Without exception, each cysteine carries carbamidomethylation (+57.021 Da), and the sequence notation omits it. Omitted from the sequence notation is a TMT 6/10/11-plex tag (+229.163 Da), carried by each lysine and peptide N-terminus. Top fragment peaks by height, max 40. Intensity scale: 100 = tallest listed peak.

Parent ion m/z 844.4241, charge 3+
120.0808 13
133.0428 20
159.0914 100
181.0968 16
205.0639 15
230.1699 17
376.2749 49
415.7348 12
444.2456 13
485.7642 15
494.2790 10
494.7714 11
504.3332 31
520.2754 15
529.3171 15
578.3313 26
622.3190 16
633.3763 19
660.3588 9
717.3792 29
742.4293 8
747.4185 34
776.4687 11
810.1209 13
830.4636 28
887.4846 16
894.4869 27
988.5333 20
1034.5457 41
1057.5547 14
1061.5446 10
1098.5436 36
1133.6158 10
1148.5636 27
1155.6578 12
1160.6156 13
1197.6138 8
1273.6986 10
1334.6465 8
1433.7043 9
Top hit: AVEMGLGTCWVGM(ox)FNEQK, probability 0.99
Mods: oxidation on M13
Theoretical neutral mass: 2530.2424 Da
Precursor mass error: +3.2 ppm
Intensity explained: 72%
Bonds covered: 14 of 17
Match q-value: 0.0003
Protein match: Nitroreductase domain-containing protein (DQK91_16410, A0A6P1ZDI9)
Location: 151-168
Order not fixed by the main ion series: A1-E3, G12-M13
Peak assignments: 120.0808 immonium F, 133.0428 immonium C(cam), 159.0914 immonium W, 205.0639 GM(ox) internal, 230.1699 cleaved tag, 376.2749 y1, 504.3332 y2, 529.3171 b3, 633.3763 y3, 660.3588 b4, 717.3792 b5, 747.4185 y4, 830.4636 b6, 887.4846 b7, 894.4869 y5, 988.5333 b8, 1034.5457 y7-64, 1098.5436 y7, 1133.6158 y8-64, 1148.5636 b9, 1197.6138 y8, 1334.6465 b10, 1433.7043 b11

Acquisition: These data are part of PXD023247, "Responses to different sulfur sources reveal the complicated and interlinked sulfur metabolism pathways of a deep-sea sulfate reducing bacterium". The specimen is from Oceanidesulfovibrio marinus. The sample: run type: fraction series; strain: CS1; material: cells. Digestion was done with trypsin. Instrument: Q Exactive Plus; fragmentation: HCD.